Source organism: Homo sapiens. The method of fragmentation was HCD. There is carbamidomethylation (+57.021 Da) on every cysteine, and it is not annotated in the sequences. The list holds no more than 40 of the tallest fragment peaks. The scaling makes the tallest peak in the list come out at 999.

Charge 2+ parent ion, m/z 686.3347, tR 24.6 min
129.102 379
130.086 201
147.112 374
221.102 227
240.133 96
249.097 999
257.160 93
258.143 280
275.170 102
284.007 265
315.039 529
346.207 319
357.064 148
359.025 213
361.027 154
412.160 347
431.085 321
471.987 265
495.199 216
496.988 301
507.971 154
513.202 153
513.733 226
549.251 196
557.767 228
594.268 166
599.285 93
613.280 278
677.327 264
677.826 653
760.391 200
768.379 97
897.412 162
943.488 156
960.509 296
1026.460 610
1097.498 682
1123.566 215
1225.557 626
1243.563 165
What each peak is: y1 = 147.112; y2 = 275.170; y3 = 346.207; y6 = 760.391; y8 = 960.509; y9 = 1123.566; b2 = 249.097; b3 = 412.160; b4 = 513.202; b6 = 768.379; b7 = 897.412; b8 = 1026.460; b8²⁺ = 513.733; b9 = 1097.498; b9²⁺ = 549.251; b10 = 1225.557; b10²⁺ = 613.280; y1-H2O = 129.102; y1-NH3 = 130.086; y2-H2O = 257.160; y2-NH3 = 258.143; y8-NH3 = 943.488; b4-H2O = 495.199; b5-H2O = 594.268; a2 = 221.102; parent-H2O²⁺ = 677.327; parent-NH3²⁺ = 677.826
Likeliest peptide: (pyro)-QHYTVREEAQK (99%)
Theoretical neutral mass: 1370.6579 Da
Mass error: -2.2 ppm
Species: Homo sapiens
Precursor neutral mass: 1370.655 Da